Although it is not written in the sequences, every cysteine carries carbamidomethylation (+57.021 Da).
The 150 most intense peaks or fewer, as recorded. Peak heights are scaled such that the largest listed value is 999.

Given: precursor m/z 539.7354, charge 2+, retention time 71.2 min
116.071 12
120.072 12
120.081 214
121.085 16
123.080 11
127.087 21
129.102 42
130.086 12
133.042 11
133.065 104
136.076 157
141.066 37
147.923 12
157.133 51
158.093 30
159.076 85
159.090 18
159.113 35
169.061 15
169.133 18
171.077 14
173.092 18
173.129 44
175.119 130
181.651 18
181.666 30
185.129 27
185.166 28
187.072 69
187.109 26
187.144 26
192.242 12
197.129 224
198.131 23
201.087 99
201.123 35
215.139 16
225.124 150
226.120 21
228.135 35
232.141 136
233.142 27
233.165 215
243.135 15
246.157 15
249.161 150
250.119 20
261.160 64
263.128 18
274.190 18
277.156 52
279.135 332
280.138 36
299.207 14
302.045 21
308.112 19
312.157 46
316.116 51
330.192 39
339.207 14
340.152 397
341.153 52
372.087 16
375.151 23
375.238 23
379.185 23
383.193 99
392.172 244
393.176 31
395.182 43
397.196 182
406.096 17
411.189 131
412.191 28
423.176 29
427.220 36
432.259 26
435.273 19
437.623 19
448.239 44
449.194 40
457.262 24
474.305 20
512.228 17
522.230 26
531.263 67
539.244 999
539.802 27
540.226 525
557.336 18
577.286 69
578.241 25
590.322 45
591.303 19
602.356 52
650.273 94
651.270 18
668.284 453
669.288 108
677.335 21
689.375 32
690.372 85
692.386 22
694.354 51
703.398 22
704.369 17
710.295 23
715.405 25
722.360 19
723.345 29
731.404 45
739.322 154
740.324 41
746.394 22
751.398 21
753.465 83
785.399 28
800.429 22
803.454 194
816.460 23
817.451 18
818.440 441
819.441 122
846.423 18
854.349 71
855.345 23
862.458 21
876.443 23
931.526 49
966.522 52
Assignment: [Gln->pyro-Glu]-QLDAEFCGR (99%)
Calculated monoisotopic mass: 1077.4549 Da
Precursor error: +1.2 ppm
Share of listed intensity explained: 32%
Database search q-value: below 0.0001
From protein: Alanine dehydrogenase (ald, P9WQB1)
Position in protein: 206-214
Organism: Mycobacterium tuberculosis
Identified fragments:
120.08  immonium F
121.09  immonium F isotope
133.04  immonium C(cam)
158.09  y1-NH3
175.12  y1
197.13  a2
198.13  a2 isotope
225.12  b2
232.14  y2
233.14  y2 isotope
312.16  a3
316.12  internal DAE
340.15  b3
341.15  b3 isotope
383.19  a4
392.17  y3
393.18  y3 isotope
411.19  b4
412.19  b4 isotope
650.27  y5-H2O
668.28  y5
669.29  y5 isotope
739.32  y6
740.32  y6 isotope
854.35  y7
855.35  y7 isotope
Probable second peptide in the scan: FLSEQVLSR (2+), giving b2 261.16, y3 375.24, y4 474.31, y6 731.40, b7 817.45, y7 818.44, y8 931.53

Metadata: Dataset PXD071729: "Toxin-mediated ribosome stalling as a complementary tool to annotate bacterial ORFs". Source organism: Mycobacterium tuberculosis H37Rv. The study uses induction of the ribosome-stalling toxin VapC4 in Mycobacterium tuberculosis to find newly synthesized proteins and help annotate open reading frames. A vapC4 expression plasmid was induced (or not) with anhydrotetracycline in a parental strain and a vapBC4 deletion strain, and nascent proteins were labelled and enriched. The proteins were cleaved with trypsin. The spectra were recorded on Orbitrap Eclipse.